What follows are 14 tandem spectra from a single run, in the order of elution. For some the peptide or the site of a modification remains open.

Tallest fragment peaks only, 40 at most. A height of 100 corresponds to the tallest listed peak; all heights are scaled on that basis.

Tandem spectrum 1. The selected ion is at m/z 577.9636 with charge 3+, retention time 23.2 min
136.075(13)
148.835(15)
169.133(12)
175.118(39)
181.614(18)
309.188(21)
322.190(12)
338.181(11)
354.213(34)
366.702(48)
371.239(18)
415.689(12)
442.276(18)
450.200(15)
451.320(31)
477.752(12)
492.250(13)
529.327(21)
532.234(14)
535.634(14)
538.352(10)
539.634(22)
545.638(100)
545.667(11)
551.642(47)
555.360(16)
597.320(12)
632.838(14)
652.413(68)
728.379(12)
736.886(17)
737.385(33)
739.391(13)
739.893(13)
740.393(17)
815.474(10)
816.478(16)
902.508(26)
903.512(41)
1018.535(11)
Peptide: [TMTpro]-RSS[Phospho]DSYPLAPVR, 70% or [TMTpro]-RS[Phospho]SDSYPLAPVR, 30%
Matched peaks for the leading candidate:
136.075(13) <imm(Y)>
148.835(15) <?>
169.133(12) <?>
175.118(39) <y1>
181.614(18) <?>
309.188(21) <b3-H3PO4^2>
322.190(12) <?>
338.181(11) <?>
354.213(34) <y3-NH3>
366.702(48) <b4-H3PO4^2>
371.239(18) <y3>
415.689(12) <b4^2>
442.276(18) <y4>
450.200(15) <b5-H2O^2>
451.320(31) <?>
477.752(12) <?>
492.250(13) <?>
529.327(21) <?>
532.234(14) <?>
535.634(14) <?>
538.352(10) <?>
539.634(22) <?>
545.638(100) <?>
545.667(11) <?>
551.642(47) <?>
555.360(16) <y5>
597.320(12) <?>
632.838(14) <?>
652.413(68) <y6>
728.379(12) <?>
736.886(17) <?>
737.385(33) <?>
739.391(13) <?>
739.893(13) <?>
740.393(17) <?>
815.474(10) <y7>
816.478(16) <?>
902.508(26) <y8>
903.512(41) <?>
1018.535(11) <?>

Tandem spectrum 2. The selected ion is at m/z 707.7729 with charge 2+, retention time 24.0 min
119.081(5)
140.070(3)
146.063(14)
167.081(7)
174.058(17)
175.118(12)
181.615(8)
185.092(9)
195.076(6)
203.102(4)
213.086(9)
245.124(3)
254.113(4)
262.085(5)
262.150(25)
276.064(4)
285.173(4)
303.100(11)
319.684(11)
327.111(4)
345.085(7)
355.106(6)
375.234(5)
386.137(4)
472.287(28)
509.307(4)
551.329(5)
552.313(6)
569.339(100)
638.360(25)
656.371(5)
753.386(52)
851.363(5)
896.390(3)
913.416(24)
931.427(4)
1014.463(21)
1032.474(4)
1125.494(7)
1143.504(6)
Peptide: [Acetyl]-METC[Carbamidomethyl]DS[Phospho]PPISR, 99%
Matched peaks:
119.081(5) <?>
140.070(3) <?>
146.063(14) <a1>
167.081(7) <?>
174.058(17) <b1>
175.118(12) <y1>
181.615(8) <?>
185.092(9) <?>
195.076(6) <?>
203.102(4) <?>
213.086(9) <?>
245.124(3) <y2-NH3>
254.113(4) <?>
262.085(5) <internal TC[Carbamidomethyl]>
262.150(25) <y2>
276.064(4) <internal C[Carbamidomethyl]D>
285.173(4) <y5^2>
303.100(11) <b2>
319.684(11) <y6-H3PO4^2>
327.111(4) <?>
345.085(7) <?>
355.106(6) <?>
375.234(5) <y3>
386.137(4) <b3-H2O>
472.287(28) <y4>
509.307(4) <?>
551.329(5) <y5-H2O>
552.313(6) <y5-NH3>
569.339(100) <y5>
638.360(25) <y6-H3PO4>
656.371(5) <?>
753.386(52) <y7-H3PO4>
851.363(5) <y7>
896.390(3) <?>
913.416(24) <y8-H3PO4>
931.427(4) <?>
1014.463(21) <y9-H3PO4>
1032.474(4) <?>
1125.494(7) <?>
1143.504(6) <y10-H3PO4>

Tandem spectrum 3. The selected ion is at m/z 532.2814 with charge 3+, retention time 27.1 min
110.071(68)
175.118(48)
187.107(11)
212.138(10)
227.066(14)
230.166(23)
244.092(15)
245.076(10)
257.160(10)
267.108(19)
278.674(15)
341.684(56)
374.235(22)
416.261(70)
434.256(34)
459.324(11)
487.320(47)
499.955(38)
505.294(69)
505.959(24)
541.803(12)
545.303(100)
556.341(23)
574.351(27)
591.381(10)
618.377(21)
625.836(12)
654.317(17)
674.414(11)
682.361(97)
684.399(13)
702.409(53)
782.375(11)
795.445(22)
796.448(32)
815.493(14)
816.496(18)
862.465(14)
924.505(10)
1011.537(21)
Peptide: [TMTpro]-S[Phospho]LSQIHEAAVR, 99%
Matched peaks:
110.071(68) <imm(H)>
175.118(48) <y1>
187.107(11) <?>
212.138(10) <?>
227.066(14) <?>
230.166(23) <?>
244.092(15) <?>
245.076(10) <?>
257.160(10) <y2-NH3>
267.108(19) <internal HE>
278.674(15) <?>
341.684(56) <y6^2>
374.235(22) <?>
416.261(70) <y4>
434.256(34) <?>
459.324(11) <?>
487.320(47) <b2-H3PO4>
499.955(38) <?>
505.294(69) <?>
505.959(24) <?>
541.803(12) <?>
545.303(100) <y5>
556.341(23) <?>
574.351(27) <b3-H3PO4>
591.381(10) <?>
618.377(21) <?>
625.836(12) <?>
654.317(17) <b3-H2O>
674.414(11) <?>
682.361(97) <y6>
684.399(13) <?>
702.409(53) <b4-H3PO4>
782.375(11) <b4-H2O>
795.445(22) <y7>
796.448(32) <?>
815.493(14) <b5-H3PO4>
816.496(18) <?>
862.465(14) <?>
924.505(10) <?>
1011.537(21) <?>

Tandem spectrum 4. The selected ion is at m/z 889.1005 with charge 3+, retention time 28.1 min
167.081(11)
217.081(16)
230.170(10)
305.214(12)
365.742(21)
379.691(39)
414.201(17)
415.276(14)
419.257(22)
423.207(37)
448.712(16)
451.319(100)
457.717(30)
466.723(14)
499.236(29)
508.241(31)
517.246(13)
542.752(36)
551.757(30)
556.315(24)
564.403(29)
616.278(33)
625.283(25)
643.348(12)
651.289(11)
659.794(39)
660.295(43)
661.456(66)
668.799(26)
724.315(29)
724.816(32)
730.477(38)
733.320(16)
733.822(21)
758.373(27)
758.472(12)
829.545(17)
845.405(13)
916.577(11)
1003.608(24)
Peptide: [TMTpro]-NHSDSSTSESEVSSVS[Phospho]PLK[TMTpro], 99%
Matched peaks:
167.081(11) <?>
217.081(16) <internal SE>
230.170(10) <?>
305.214(12) <intact tag>
365.742(21) <y4-H3PO4^2>
379.691(39) <b4^2>
414.201(17) <b5-H2O^2>
415.276(14) <y5-H3PO4^2>
419.257(22) <b1>
423.207(37) <b5^2>
448.712(16) <?>
451.319(100) <y1>
457.717(30) <b6-H2O^2>
466.723(14) <b6^2>
499.236(29) <?>
508.241(31) <b7-H2O^2>
517.246(13) <b7^2>
542.752(36) <?>
551.757(30) <b8-H2O^2>
556.315(24) <b2>
564.403(29) <y2>
616.278(33) <b9-H2O^2>
625.283(25) <b9^2>
643.348(12) <b3>
651.289(11) <?>
659.794(39) <b10-H2O^2>
660.295(43) <b10-H2O^2+i>
661.456(66) <y3>
668.799(26) <b10^2>
724.315(29) <b11-H2O^2>
724.816(32) <b11-H2O^2+i>
730.477(38) <y4-H3PO4>
733.320(16) <b11^2>
733.822(21) <b11^2+i>
758.373(27) <b4>
758.472(12) <?>
829.545(17) <y5-H3PO4>
845.405(13) <b5>
916.577(11) <y6-H3PO4>
1003.608(24) <y7-H3PO4>

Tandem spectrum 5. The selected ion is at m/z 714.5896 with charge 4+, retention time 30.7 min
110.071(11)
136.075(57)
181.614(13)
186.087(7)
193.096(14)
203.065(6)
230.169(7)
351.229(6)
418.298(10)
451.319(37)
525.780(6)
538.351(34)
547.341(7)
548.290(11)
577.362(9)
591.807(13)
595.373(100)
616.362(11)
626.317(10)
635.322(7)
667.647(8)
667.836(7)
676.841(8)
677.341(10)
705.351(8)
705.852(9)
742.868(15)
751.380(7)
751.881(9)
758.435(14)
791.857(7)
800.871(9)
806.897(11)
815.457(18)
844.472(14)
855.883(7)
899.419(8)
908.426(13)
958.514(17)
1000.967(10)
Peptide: [TMTpro]-LES[Phospho]IDNHSSTGGQSDQGYGSK[TMTpro], 99%
Matched peaks:
110.071(11) <imm(H)>
136.075(57) <imm(Y)>
181.614(13) <?>
186.087(7) <internal GQ>
193.096(14) <?>
203.065(6) <internal SD>
230.169(7) <?>
351.229(6) <?>
418.298(10) <b1>
451.319(37) <y1>
525.780(6) <?>
538.351(34) <y2>
547.341(7) <b2>
548.290(11) <b7-H3PO4^2>
577.362(9) <y3-H2O>
591.807(13) <b8-H3PO4^2>
595.373(100) <y3>
616.362(11) <b3-H3PO4>
626.317(10) <?>
635.322(7) <b9-H3PO4^2>
667.647(8) <?>
667.836(7) <?>
676.841(8) <?>
677.341(10) <?>
705.351(8) <?>
705.852(9) <?>
742.868(15) <b12-H3PO4^2>
751.380(7) <?>
751.881(9) <?>
758.435(14) <y4>
791.857(7) <b12^2>
800.871(9) <?>
806.897(11) <b13-H3PO4^2>
815.457(18) <y5>
844.472(14) <b5-H3PO4>
855.883(7) <b13^2>
899.419(8) <?>
908.426(13) <?>
958.514(17) <b6-H3PO4>
1000.967(10) <?>

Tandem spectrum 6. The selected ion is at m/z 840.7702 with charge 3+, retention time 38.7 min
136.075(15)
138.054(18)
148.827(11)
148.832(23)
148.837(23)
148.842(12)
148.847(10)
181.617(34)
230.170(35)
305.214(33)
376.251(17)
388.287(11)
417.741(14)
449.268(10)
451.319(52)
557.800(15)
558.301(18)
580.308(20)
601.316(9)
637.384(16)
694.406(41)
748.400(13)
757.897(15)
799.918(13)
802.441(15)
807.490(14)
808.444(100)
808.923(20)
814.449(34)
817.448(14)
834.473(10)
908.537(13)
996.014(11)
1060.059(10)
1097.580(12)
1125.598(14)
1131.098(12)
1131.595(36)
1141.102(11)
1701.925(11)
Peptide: [TMTpro]-ASQSRPNS[Phospho]SALETLGGEK[TMTpro], 95% or [TMTpro]-ASQSRPNSS[Phospho]ALETLGGEK[TMTpro], 5%
Matched peaks for the leading candidate:
136.075(15) <?>
138.054(18) <?>
148.827(11) <?>
148.832(23) <?>
148.837(23) <?>
148.842(12) <?>
148.847(10) <?>
181.617(34) <?>
230.170(35) <?>
305.214(33) <intact tag>
376.251(17) <b1>
388.287(11) <?>
417.741(14) <b5^2>
449.268(10) <?>
451.319(52) <y1>
557.800(15) <b8-H3PO4^2>
558.301(18) <b8-H3PO4^2+i>
580.308(20) <?>
601.316(9) <b9-H3PO4^2>
637.384(16) <y3>
694.406(41) <y4>
748.400(13) <?>
757.897(15) <b12-H3PO4^2>
799.918(13) <?>
802.441(15) <?>
807.490(14) <y5>
808.444(100) <?>
808.923(20) <?>
814.449(34) <?>
817.448(14) <b5-NH3>
834.473(10) <b5>
908.537(13) <y6>
996.014(11) <?>
1060.059(10) <?>
1097.580(12) <?>
1125.598(14) <?>
1131.098(12) <?>
1131.595(36) <?>
1141.102(11) <?>
1701.925(11) <?>

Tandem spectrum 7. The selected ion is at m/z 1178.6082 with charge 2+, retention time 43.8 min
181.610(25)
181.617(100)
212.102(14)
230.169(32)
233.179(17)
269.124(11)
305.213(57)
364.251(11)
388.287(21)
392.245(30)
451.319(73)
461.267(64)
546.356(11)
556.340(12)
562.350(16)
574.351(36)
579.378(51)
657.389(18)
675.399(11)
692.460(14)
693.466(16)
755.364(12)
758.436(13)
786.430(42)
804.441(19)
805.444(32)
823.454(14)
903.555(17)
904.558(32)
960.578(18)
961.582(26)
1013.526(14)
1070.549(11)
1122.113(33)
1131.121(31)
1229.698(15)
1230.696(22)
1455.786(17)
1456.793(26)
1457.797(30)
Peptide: [TMTpro]-SS[Phospho]ITEPEGPNGPNIQK[TMTpro], 95%
Matched peaks:
181.610(25) <?>
181.617(100) <?>
212.102(14) <?>
230.169(32) <?>
233.179(17) <?>
269.124(11) <internal GPN>
305.213(57) <intact tag>
364.251(11) <a1>
388.287(21) <?>
392.245(30) <b1>
451.319(73) <y1>
461.267(64) <b2-H3PO4>
546.356(11) <?>
556.340(12) <?>
562.350(16) <y2-NH3>
574.351(36) <b3-H3PO4>
579.378(51) <y2>
657.389(18) <?>
675.399(11) <b4-H3PO4>
692.460(14) <y3>
693.466(16) <?>
755.364(12) <b4-H2O>
758.436(13) <?>
786.430(42) <?>
804.441(19) <b5-H3PO4>
805.444(32) <?>
823.454(14) <?>
903.555(17) <y5>
904.558(32) <?>
960.578(18) <y6>
961.582(26) <?>
1013.526(14) <?>
1070.549(11) <?>
1122.113(33) <?>
1131.121(31) <?>
1229.698(15) <?>
1230.696(22) <?>
1455.786(17) <?>
1456.793(26) <?>
1457.797(30) <?>

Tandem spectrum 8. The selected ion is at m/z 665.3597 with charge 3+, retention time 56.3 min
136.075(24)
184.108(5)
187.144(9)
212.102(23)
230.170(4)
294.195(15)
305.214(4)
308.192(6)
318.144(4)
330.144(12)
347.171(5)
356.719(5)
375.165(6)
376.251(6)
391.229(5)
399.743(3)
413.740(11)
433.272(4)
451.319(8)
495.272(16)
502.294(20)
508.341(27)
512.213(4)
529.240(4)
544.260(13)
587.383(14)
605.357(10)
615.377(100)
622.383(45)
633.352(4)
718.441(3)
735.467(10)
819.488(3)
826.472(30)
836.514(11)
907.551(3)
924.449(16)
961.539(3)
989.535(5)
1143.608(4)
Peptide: [TMTpro]-AGS[Phospho]LPNYATINGK[TMTpro], 99%
Matched peaks:
136.075(24) <imm(Y)>
184.108(5) <internal PN-CO>
187.144(9) <?>
212.102(23) <internal PN>
230.170(4) <?>
294.195(15) <?>
305.214(4) <intact tag>
308.192(6) <?>
318.144(4) <?>
330.144(12) <?>
347.171(5) <?>
356.719(5) <?>
375.165(6) <internal PNY>
376.251(6) <b1>
391.229(5) <?>
399.743(3) <?>
413.740(11) <?>
433.272(4) <b2>
451.319(8) <y1>
495.272(16) <?>
502.294(20) <b3-H3PO4>
508.341(27) <y2>
512.213(4) <?>
529.240(4) <?>
544.260(13) <?>
587.383(14) <?>
605.357(10) <y3-NH3>
615.377(100) <b4-H3PO4>
622.383(45) <y3>
633.352(4) <?>
718.441(3) <y4-NH3>
735.467(10) <y4>
819.488(3) <y5-NH3>
826.472(30) <b6-H3PO4>
836.514(11) <y5>
907.551(3) <y6>
924.449(16) <b6>
961.539(3) <?>
989.535(5) <b7-H3PO4>
1143.608(4) <?>

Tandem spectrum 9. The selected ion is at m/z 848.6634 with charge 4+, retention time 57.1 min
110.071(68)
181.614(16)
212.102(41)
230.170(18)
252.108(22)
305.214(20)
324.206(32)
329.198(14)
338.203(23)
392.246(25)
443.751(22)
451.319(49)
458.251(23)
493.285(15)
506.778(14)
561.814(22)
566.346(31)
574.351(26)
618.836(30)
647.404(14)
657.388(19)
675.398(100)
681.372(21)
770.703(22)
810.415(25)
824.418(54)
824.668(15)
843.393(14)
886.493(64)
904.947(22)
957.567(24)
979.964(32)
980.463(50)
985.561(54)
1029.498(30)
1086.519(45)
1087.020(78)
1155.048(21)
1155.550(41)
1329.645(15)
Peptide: [TMTpro]-SLS[Phospho]TPNVHNVSSSRPDLSGFDEDDK[TMTpro], 80% or [TMTpro]-SLST[Phospho]PNVHNVSSSRPDLSGFDEDDK[TMTpro], 20%
Matched peaks for the leading candidate:
110.071(68) <imm(H)>
181.614(16) <?>
212.102(41) <internal PN>
230.170(18) <?>
252.108(22) <internal HN>
305.214(20) <intact tag>
324.206(32) <?>
329.198(14) <?>
338.203(23) <?>
392.246(25) <b1>
443.751(22) <?>
451.319(49) <y1>
458.251(23) <?>
493.285(15) <?>
506.778(14) <?>
561.814(22) <b8-H3PO4^2>
566.346(31) <y2>
574.351(26) <b3-H3PO4>
618.836(30) <b9-H3PO4^2>
647.404(14) <?>
657.388(19) <?>
675.398(100) <b4-H3PO4>
681.372(21) <y3>
770.703(22) <?>
810.415(25) <y4>
824.418(54) <?>
824.668(15) <?>
843.393(14) <?>
886.493(64) <b6-H3PO4>
904.947(22) <?>
957.567(24) <?>
979.964(32) <y15^2>
980.463(50) <y15^2+i>
985.561(54) <b7-H3PO4>
1029.498(30) <y16^2>
1086.519(45) <y17^2>
1087.020(78) <y17^2+i>
1155.048(21) <y18^2>
1155.550(41) <y18^2+i>
1329.645(15) <y9>

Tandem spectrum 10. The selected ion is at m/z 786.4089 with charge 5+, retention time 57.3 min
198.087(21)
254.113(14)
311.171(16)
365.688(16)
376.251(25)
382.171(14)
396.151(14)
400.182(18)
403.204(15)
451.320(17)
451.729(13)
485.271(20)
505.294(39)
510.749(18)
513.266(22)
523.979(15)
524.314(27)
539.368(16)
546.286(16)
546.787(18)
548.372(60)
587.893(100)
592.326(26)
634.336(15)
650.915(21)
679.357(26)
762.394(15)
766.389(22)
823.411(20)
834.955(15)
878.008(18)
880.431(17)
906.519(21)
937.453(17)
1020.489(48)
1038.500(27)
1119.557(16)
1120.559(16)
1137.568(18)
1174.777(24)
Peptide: [TMTpro]-AESSSGGGTVPSSAGILEQGPSPGDGS[Phospho]PPK[TMTpro]PK[TMTpro], 80% or [TMTpro]-AESSSGGGTVPSSAGILEQGPS[Phospho]PGDGSPPK[TMTpro]PK[TMTpro], 5%
Matched peaks for the leading candidate:
198.087(21) <?>
254.113(14) <?>
311.171(16) <?>
365.688(16) <?>
376.251(25) <b1>
382.171(14) <?>
396.151(14) <?>
400.182(18) <internal PSSAG>
403.204(15) <?>
451.320(17) <y1>
451.729(13) <?>
485.271(20) <?>
505.294(39) <b2>
510.749(18) <?>
513.266(22) <internal PSSAGI>
523.979(15) <?>
524.314(27) <?>
539.368(16) <y4^2>
546.286(16) <?>
546.787(18) <?>
548.372(60) <y2>
587.893(100) <y5^2>
592.326(26) <b3>
634.336(15) <?>
650.915(21) <y7-H3PO4^2>
679.357(26) <b4>
762.394(15) <?>
766.389(22) <b5>
823.411(20) <b6>
834.955(15) <?>
878.008(18) <?>
880.431(17) <b7>
906.519(21) <?>
937.453(17) <b8>
1020.489(48) <b9-H2O>
1038.500(27) <b9>
1119.557(16) <b10-H2O>
1120.559(16) <b10-H2O+i>
1137.568(18) <b10>
1174.777(24) <y5>

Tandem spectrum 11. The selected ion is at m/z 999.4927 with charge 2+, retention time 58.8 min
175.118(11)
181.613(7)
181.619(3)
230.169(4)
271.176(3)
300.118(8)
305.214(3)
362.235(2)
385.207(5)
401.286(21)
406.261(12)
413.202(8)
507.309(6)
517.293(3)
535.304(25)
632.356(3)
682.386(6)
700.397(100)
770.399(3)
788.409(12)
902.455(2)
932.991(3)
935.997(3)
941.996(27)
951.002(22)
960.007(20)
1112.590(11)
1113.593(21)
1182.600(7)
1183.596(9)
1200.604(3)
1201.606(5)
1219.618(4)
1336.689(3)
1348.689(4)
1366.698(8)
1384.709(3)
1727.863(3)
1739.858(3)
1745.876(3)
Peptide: [TMTpro]-TEPSS[Phospho]PLSDPSDIIR, 70% or [TMTpro]-TEPS[Phospho]SPLSDPSDIIR, 30%
Matched peaks for the leading candidate:
175.118(11) <y1>
181.613(7) <?>
181.619(3) <?>
230.169(4) <?>
271.176(3) <y2-NH3>
300.118(8) <internal SDP>
305.214(3) <intact tag>
362.235(2) <?>
385.207(5) <?>
401.286(21) <y3>
406.261(12) <b1>
413.202(8) <internal PLSD>
507.309(6) <a2>
517.293(3) <b2-H2O>
535.304(25) <b2>
632.356(3) <b3>
682.386(6) <y6-H2O>
700.397(100) <y6>
770.399(3) <?>
788.409(12) <b5-H3PO4>
902.455(2) <y8>
932.991(3) <?>
935.997(3) <?>
941.996(27) <?>
951.002(22) <?>
960.007(20) <?>
1112.590(11) <y10>
1113.593(21) <?>
1182.600(7) <?>
1183.596(9) <?>
1200.604(3) <b9-H3PO4>
1201.606(5) <b9-H3PO4+i>
1219.618(4) <?>
1336.689(3) <?>
1348.689(4) <?>
1366.698(8) <?>
1384.709(3) <?>
1727.863(3) <?>
1739.858(3) <?>
1745.876(3) <?>

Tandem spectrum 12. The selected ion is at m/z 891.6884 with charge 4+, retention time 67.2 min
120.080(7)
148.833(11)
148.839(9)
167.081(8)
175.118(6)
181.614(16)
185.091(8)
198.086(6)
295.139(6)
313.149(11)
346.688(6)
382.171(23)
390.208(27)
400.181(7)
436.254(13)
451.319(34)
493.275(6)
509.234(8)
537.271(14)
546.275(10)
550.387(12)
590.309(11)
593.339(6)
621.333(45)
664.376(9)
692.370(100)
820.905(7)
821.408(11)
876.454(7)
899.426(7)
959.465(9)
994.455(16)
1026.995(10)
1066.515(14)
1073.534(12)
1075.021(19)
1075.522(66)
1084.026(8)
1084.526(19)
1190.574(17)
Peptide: [TMTpro]-MGQAPSQSLLPPAQDQPRS[Phospho]PVPSAFSDQSR, 85%
Matched peaks:
120.080(7) <imm(F)>
148.833(11) <?>
148.839(9) <?>
167.081(8) <internal PS-H2O>
175.118(6) <y1>
181.614(16) <?>
185.091(8) <internal PS>
198.086(6) <?>
295.139(6) <internal PSQ-H2O>
313.149(11) <internal PSQ>
346.688(6) <?>
382.171(23) <?>
390.208(27) <y3>
400.181(7) <internal PSQS>
436.254(13) <b1>
451.319(34) <?>
493.275(6) <b2>
509.234(8) <internal PPAQD>
537.271(14) <?>
546.275(10) <?>
550.387(12) <?>
590.309(11) <?>
593.339(6) <a3>
621.333(45) <b3>
664.376(9) <a4>
692.370(100) <b4>
820.905(7) <y15-H3PO4^2>
821.408(11) <y15-H3PO4^2+i>
876.454(7) <b6>
899.426(7) <?>
959.465(9) <?>
994.455(16) <y9>
1026.995(10) <?>
1066.515(14) <?>
1073.534(12) <b8-H2O>
1075.021(19) <y20-H3PO4^2>
1075.522(66) <y10-H2O>
1084.026(8) <?>
1084.526(19) <?>
1190.574(17) <y11>

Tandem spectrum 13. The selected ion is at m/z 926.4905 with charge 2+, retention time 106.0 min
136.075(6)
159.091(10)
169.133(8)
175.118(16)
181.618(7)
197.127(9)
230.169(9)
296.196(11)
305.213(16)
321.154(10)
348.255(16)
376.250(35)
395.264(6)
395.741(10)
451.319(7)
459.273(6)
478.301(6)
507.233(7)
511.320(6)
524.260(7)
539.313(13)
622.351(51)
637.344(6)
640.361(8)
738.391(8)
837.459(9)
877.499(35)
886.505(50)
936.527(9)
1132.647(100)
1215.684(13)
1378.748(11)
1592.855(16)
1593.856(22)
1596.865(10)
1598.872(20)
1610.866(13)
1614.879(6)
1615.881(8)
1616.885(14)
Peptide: [TMTpro]-AYT[Phospho]PVVVTLWYR, 99%
Matched peaks:
136.075(6) <imm(Y)>
159.091(10) <imm(W)>
169.133(8) <internal PV-CO>
175.118(16) <y1>
181.618(7) <?>
197.127(9) <internal PV>
230.169(9) <?>
296.196(11) <internal PVV>
305.213(16) <intact tag>
321.154(10) <y2-NH3>
348.255(16) <a1>
376.250(35) <b1>
395.264(6) <internal PVVV>
395.741(10) <?>
451.319(7) <?>
459.273(6) <?>
478.301(6) <?>
507.233(7) <y3-NH3>
511.320(6) <a2>
524.260(7) <y3>
539.313(13) <b2>
622.351(51) <b3-H3PO4>
637.344(6) <y4>
640.361(8) <?>
738.391(8) <y5>
837.459(9) <y6>
877.499(35) <prec-H3PO4^2>
886.505(50) <?>
936.527(9) <y7>
1132.647(100) <y9>
1215.684(13) <y10-H3PO4>
1378.748(11) <y11-H3PO4>
1592.855(16) <?>
1593.856(22) <?>
1596.865(10) <?>
1598.872(20) <?>
1610.866(13) <?>
1614.879(6) <?>
1615.881(8) <?>
1616.885(14) <?>

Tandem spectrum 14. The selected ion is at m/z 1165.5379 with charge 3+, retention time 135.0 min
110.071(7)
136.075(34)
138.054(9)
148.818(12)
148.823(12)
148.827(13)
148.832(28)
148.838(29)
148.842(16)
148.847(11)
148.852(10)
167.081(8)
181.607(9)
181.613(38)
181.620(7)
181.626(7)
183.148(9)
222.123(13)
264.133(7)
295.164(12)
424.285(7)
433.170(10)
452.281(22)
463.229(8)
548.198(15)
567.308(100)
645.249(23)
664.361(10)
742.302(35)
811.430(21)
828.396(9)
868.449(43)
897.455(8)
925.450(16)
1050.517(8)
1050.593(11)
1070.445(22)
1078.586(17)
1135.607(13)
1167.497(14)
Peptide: [TMTpro]-FDPFGPIGTS[Phospho]PPGPNPDHLPPPGYDDMYL, 85% or [TMTpro]-FDPFGPIGT[Phospho]SPPGPNPDHLPPPGYDDMYL, 5%
Matched peaks for the leading candidate:
110.071(7) <imm(H)>
136.075(34) <imm(Y)>
138.054(9) <?>
148.818(12) <?>
148.823(12) <?>
148.827(13) <?>
148.832(28) <?>
148.838(29) <?>
148.842(16) <?>
148.847(11) <?>
148.852(10) <?>
167.081(8) <?>
181.607(9) <?>
181.613(38) <?>
181.620(7) <?>
181.626(7) <?>
183.148(9) <?>
222.123(13) <?>
264.133(7) <?>
295.164(12) <y2>
424.285(7) <a1>
433.170(10) <internal PGYD>
452.281(22) <b1>
463.229(8) <internal PDHL>
548.198(15) <internal PGYDD>
567.308(100) <b2>
645.249(23) <internal PPGYDD>
664.361(10) <b3>
742.302(35) <?>
811.430(21) <b4>
828.396(9) <?>
868.449(43) <b5>
897.455(8) <?>
925.450(16) <?>
1050.517(8) <?>
1050.593(11) <a7>
1070.445(22) <y9>
1078.586(17) <b7>
1135.607(13) <b8>
1167.497(14) <y10>

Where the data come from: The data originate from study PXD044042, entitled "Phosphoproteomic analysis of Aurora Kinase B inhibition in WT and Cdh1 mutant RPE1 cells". Species of origin: Homo sapiens. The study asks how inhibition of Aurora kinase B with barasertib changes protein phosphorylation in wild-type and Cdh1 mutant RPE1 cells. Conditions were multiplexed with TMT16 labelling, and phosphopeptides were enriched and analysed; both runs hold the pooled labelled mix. Sample conditions: strain: RPE1; material: cells; tmt mix: wild type and Cdh1 mutant, barasertib and untreated. Digested with trypsin. Note that the data were acquired on Orbitrap Eclipse with HCD fragmentation.